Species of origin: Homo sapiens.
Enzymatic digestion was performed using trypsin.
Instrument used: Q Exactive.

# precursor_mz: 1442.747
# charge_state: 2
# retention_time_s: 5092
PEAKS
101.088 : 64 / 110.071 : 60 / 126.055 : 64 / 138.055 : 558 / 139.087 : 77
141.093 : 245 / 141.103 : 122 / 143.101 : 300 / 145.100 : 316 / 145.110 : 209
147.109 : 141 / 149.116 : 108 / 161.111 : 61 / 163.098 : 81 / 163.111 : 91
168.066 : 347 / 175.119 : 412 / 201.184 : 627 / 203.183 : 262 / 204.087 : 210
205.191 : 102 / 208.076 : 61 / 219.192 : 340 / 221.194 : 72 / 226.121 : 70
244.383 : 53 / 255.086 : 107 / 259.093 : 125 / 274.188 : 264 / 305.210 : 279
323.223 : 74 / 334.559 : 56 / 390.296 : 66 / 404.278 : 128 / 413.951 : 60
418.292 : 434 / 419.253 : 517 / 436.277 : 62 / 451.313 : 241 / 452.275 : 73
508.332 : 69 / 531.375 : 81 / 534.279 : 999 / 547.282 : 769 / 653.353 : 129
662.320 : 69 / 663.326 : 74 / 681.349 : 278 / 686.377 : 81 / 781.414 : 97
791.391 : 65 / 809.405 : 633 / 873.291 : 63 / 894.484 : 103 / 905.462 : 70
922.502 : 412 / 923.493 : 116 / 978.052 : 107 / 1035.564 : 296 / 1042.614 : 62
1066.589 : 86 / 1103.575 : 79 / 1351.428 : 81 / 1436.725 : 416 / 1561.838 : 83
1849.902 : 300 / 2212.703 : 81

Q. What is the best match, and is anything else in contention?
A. [+304.2054]-NDFQLIGIQDGYLSLLQDSGEVR (99%)

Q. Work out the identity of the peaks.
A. y1 = 175.119, y2 = 274.188, tag ion = 305.210, b1 = 419.253, b2 = 534.279, y5 = 547.282, a3 = 653.353, y6 = 662.320, b3 = 681.349, a4 = 781.414, b4-18 = 791.391, b4 = 809.405, b5-17 = 905.462, b5 = 922.502, b6 = 1035.564, y10 = 1103.575, y13 = 1436.725, y17 = 1849.902

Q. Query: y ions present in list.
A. y1, y2, y5, y6, y10, y13 and y17.

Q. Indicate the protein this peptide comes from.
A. Eukaryotic translation initiation factor 5A-1 (EIF5A, P63241), residues 87 to 109.